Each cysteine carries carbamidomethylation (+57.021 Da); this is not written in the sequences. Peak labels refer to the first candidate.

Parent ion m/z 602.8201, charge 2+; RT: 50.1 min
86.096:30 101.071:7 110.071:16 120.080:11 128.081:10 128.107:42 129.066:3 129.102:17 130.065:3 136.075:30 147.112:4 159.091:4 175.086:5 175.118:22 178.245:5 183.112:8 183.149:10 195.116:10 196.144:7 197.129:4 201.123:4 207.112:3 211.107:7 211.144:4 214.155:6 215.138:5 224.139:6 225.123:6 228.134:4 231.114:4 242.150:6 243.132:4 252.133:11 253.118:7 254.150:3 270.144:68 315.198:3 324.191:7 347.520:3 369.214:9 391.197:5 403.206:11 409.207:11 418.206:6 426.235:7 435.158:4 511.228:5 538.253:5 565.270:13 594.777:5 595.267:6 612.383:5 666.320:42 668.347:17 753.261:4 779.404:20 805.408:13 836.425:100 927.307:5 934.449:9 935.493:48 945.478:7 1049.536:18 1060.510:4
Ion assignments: 836.425 = y7; 270.144 = b2; 935.493 = y8; 128.107 = a1; 666.320 = y5; 86.096 = imm. L/I; 175.118 = y1; 779.404 = y6; 1049.536 = y9; 565.270 = y4; 120.080 = imm. F; 409.207 = b4-NH3; 252.133 = b2-H2O; 369.214 = b3; 253.118 = b2-NH3; 426.235 = b4; 242.150 = a2; 418.206 = y3; 215.138 = internal-LT; 197.129 = internal-LT-H2O
Hits:
#1 (+42.01)-INVGLTFNER | favoured

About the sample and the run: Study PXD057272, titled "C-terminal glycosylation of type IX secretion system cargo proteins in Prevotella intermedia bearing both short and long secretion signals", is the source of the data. This sample is of Prevotella intermedia ATCC 25611 = DSM 20706 origin. Digest: trypsin. Run on Orbitrap Fusion Lumos.